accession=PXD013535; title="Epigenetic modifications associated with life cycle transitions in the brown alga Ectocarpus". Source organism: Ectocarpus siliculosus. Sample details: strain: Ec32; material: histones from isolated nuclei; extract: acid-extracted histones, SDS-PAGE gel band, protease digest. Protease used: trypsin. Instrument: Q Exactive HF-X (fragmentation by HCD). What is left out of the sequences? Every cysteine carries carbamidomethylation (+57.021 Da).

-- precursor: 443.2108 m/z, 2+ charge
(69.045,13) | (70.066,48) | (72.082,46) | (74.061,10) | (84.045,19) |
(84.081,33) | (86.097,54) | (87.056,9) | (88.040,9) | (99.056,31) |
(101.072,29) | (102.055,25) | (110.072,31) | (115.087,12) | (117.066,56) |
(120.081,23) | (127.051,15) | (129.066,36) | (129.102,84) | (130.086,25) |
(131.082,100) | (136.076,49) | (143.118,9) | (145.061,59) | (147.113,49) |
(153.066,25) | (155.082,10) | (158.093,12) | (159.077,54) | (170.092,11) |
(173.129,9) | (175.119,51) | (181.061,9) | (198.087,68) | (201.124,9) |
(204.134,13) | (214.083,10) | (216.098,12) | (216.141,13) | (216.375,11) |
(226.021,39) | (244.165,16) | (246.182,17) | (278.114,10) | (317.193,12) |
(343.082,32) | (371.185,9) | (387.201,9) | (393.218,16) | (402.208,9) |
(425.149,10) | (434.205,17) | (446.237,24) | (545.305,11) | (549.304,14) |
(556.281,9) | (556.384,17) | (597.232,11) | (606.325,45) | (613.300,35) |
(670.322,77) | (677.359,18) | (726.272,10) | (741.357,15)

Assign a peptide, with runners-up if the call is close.
GSAGGYM[Oxidation]VK (confident)

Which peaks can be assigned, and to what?
147.113 = y1, 246.182 = y2, 393.218 = y3, 556.281 = y4, 613.300 = y5, 670.322 = y6, 741.357 = y7, 371.185 = y7^2, 145.061 = b2, 216.098 = b3, 129.102 = y1-18, 130.086 = y1-17, 549.304 = y5-64, 606.325 = y6-64, 677.359 = y7-64, 127.051 = b2-18, 198.087 = b3-18, 117.066 = a2, 434.205 = precursor-18^2, 278.114 = GGY internal, 425.149 = GGYM[Oxidation] internal, 72.082 = Imm-V, 84.081 = Imm-K-17, 136.076 = Imm-Y

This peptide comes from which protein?
Uncharacterized protein (Esi_0949_0001, D7G946), residues 206 to 214.

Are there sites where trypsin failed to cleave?
Missed cleavages: none.